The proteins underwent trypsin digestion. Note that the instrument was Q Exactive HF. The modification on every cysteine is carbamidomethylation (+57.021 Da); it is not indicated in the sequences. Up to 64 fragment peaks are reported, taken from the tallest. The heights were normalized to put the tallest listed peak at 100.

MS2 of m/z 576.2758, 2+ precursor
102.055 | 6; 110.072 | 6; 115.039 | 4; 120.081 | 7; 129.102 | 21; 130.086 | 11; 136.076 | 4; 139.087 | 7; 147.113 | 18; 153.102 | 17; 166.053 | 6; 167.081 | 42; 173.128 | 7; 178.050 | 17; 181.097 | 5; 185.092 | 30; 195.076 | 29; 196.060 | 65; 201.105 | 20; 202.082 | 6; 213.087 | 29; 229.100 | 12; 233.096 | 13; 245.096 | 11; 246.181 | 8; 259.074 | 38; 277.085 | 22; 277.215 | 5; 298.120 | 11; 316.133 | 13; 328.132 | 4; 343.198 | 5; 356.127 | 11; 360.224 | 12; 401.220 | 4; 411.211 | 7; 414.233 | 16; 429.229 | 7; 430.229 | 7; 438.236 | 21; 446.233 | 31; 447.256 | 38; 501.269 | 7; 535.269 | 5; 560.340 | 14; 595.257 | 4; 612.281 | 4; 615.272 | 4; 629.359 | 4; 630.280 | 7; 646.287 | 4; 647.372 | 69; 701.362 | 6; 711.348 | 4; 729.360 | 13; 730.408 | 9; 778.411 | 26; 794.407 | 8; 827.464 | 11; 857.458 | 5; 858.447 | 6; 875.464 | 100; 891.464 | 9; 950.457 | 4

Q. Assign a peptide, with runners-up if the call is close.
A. EM[+15.9949]PMSISNVK
Certainty: 99%
Alternatives: n/a

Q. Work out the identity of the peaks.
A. 102.055: a1, 129.102: y1-H2O, 130.086: y1-NH3, 147.113: y1, 201.105: int PM-CO, 202.082: int SN, 213.087: b2-CH4SO, 229.100: int PM, 245.096: int M[+15.9949]P, 246.181: y2, 259.074: b2-H2O, 277.085: b2, 298.120: int PMS-H2O, 316.133: int PMS, 343.198: y3-NH3, 356.127: b3-H2O, 360.224: y3, 414.233: int ISNV, 429.229: y8-H2O^2, 430.229: y4-NH3, 438.236: y8^2, 447.256: y4, 560.340: y5, 629.359: y6-H2O, 647.372: y6, 778.411: y7, 857.458: y8-H2O, 875.464: y8

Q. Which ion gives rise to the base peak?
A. Ion y8 is the peak at m/z 875.464: the last 8 residues (PMSISNVK), charge 1+.

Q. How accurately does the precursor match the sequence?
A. The error is +0.7 ppm relative to the theoretical m/z of 576.2754.

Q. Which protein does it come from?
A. Large ribosomal subunit protein uL24 (rplX, A0AAI8QGK7), residues 63 to 72.

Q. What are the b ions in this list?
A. b2.